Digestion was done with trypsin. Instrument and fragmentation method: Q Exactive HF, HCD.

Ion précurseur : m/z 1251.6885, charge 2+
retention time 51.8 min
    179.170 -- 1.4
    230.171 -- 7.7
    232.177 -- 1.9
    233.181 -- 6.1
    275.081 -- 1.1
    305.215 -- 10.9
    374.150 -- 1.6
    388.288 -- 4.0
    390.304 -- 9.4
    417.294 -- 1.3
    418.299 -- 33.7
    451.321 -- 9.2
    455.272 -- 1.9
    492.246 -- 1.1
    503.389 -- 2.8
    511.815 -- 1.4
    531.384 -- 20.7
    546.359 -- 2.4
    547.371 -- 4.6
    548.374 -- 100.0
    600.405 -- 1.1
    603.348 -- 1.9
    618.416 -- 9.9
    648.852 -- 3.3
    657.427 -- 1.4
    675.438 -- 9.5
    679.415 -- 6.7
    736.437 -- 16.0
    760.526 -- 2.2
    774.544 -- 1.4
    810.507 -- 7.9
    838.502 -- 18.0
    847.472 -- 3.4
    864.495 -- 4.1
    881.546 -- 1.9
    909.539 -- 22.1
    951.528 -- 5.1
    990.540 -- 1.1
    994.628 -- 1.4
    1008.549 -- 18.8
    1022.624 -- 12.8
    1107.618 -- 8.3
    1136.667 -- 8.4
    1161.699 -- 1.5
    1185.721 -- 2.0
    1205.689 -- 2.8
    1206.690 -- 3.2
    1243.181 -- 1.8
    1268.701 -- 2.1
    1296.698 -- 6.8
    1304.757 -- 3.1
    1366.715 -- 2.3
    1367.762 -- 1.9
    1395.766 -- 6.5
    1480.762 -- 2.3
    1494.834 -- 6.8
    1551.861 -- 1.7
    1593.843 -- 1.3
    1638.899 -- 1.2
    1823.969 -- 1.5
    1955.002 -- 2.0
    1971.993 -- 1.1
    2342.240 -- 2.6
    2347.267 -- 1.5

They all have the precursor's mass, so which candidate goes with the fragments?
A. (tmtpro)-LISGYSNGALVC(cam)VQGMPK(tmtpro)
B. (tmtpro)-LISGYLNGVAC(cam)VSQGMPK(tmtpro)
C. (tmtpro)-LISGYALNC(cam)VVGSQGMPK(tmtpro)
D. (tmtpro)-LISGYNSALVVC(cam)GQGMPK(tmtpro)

(tmtpro)-LISGYALNC(cam)VVGSQGMPK(tmtpro), choice C.

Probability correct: 0.99
Annotated peaks: 451.321 y(1)+; 548.374 y(2)+; 679.415 y(3)+; 736.437 y(4)+; 864.495 y(5)+; 951.528 y(6)+; 1008.549 y(7)+; 1107.618 y(8)+; 1206.690 y(9)+; 1366.715 y(10)+; 1480.762 y(11)+; 1593.843 y(12)+; 1971.993 y(16)+; 418.299 b(1)+; 531.384 b(2)+; 618.416 b(3)+; 675.438 b(4)+; 838.502 b(5)+; 909.539 b(6)+; 1022.624 b(7)+; 1136.667 b(8)+; 1296.698 b(9)+; 1395.766 b(10)+; 1494.834 b(11)+; 1551.861 b(12)+; 1638.899 b(13)+; 1823.969 b(15)+; 1955.002 b(16)+; 847.472 y(5)-NH3+; 990.540 y(7)-H2O+; 600.405 b(3)-H2O+; 657.427 b(4)-H2O+; 390.304 a(1)+; 503.389 a(2)+; 810.507 a(5)+; 881.546 a(6)+; 994.628 a(7)+; 1268.701 a(9)+; 1367.762 a(10)+; 1243.181 p-NH3++; 275.081 NC(cam) internal; 374.150 NC(cam)V internal; 305.215 intact tag